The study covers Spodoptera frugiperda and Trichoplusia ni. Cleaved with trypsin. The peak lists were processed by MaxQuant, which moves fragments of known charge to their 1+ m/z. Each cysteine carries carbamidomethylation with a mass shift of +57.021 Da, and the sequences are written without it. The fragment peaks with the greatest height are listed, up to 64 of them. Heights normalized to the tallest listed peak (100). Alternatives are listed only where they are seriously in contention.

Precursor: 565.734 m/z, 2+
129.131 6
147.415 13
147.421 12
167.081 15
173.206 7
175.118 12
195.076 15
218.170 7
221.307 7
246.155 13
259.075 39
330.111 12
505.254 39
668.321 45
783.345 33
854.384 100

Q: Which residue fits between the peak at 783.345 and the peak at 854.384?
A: The observed gap, 71.039, agrees with the residue mass of alanine (A), 71.037.

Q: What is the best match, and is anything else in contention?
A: EM(+15.99)ADYCVAR (prob. 0.99)

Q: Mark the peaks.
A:
mz,ion
175.118,y1
246.155,y2
259.075,b2-H2O
330.111,b3-H2O
505.254,y4
668.321,y5
783.345,y6
854.384,y7

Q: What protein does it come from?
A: Spectrin alpha chain isoform X1 (LOC118262349, A0A9R0DVP7, Spodoptera frugiperda), residues 2412 to 2420 (other genes whose proteins hold it: 1).

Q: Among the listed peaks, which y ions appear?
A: y1, y2, y4, y5, y6 and y7.

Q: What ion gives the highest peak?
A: The peak at m/z 854.384 is the ion y7, which here means the last 7 residues (ADYCVAR), charge 1+.

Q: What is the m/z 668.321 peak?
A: m/z 668.321 is labelled y5, which refers to the last 5 residues (YCVAR), charge 1+.